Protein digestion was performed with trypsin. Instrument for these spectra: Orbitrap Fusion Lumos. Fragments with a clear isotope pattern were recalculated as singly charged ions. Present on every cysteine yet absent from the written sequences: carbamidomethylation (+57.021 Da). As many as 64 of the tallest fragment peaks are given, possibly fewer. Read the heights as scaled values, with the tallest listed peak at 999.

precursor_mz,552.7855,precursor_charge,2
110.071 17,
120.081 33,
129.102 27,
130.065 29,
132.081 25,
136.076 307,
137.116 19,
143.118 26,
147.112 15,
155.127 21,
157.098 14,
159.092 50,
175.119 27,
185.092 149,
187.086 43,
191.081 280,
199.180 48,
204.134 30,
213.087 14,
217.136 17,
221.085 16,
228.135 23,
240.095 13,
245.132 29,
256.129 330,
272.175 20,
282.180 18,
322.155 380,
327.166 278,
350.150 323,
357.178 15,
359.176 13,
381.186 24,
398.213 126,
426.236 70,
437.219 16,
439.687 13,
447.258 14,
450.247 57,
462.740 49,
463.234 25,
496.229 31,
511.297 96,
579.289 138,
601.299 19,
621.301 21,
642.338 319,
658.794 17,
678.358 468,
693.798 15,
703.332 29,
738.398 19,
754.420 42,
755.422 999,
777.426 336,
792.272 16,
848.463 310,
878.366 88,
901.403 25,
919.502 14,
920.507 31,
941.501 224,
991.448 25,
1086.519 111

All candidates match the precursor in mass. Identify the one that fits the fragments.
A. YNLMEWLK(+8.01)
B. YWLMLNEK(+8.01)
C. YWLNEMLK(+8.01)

YWLMLNEK(+8.01), candidate B.

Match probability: 99%
Fragment assignments: immonium Y at 136.076, y1-H2O at 137.116, y1 at 155.127, immonium W at 159.092, internal LM-CO at 217.136, internal LN at 228.135, internal LM at 245.132, a2 at 322.155, b2 at 350.150, internal LNE at 357.178, internal MLN at 359.176, y3-NH3 at 381.186, y3 at 398.213, y7-NH3++ at 462.740, b3 at 463.234, y4 at 511.297, y5 at 642.338, y6-NH3 at 738.398, y6 at 755.422, y7 at 941.501